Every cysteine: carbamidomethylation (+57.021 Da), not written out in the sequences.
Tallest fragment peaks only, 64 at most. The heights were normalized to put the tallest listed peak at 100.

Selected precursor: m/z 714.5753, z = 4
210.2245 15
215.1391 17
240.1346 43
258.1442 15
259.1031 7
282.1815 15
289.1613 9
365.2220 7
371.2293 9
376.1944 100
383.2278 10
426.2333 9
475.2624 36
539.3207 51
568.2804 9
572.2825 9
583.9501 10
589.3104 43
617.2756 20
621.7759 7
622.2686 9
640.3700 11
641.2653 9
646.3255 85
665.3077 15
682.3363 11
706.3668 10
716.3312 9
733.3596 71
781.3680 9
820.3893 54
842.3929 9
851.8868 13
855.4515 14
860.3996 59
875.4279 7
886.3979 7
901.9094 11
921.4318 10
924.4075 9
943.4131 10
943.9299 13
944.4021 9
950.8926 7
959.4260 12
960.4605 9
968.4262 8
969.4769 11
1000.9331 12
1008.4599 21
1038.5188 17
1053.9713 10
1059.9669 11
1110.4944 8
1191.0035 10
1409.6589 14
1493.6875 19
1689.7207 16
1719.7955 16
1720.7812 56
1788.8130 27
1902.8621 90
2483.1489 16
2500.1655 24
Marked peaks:
y3: 376.1944
y18-98: 1902.8621
y6: 646.3255
y7: 733.3596
y16^2: 860.3996
y8: 820.3893
b5: 539.3207
y5: 589.3104
b2-18: 240.1346
y4: 475.2624
y17-98: 1788.8130
y24-98: 2500.1655
y10: 1008.4599
b11^2: 617.2756
y14: 1493.6875
b10-98: 1038.5188
IT internal: 215.1391
y16: 1719.7955
PAI internal: 282.1815
b2: 258.1442
b8: 855.4515
y16-17^2: 851.8868
b17-17^2: 959.4260
y18^2: 1000.9331
b18-98^2: 969.4769
b6: 640.3700
PAIT internal: 383.2278
b22^2: 1191.0035
y9: 921.4318
y2: 289.1613
b16^2: 924.4075
b11-98^2: 568.2804
y7-17: 716.3312
b4: 426.2333
y5-17: 572.2825
SGN internal: 259.1031
b16-98^2: 875.4279
Match: KEPAITSQNS[Phospho]PEAREESTSSGNVSNR, 95%
Mods: phosphorylation on S10
Chemical formula: C110H184N37O50P
Calculated monoisotopic mass: 2854.2730 Da
Precursor mass error: -0.3 ppm
Intensity explained: 75%
Protein's organism: Homo sapiens
Observed mass: 2854.272 Da

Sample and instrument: The biological material was derived from Homo sapiens. Proteins were subjected to digestion with trypsin. The measurements were made on Q Exactive HF-X. Peaks come from MaxQuant's processed lists, in which most multiply charged fragments are given as 1+.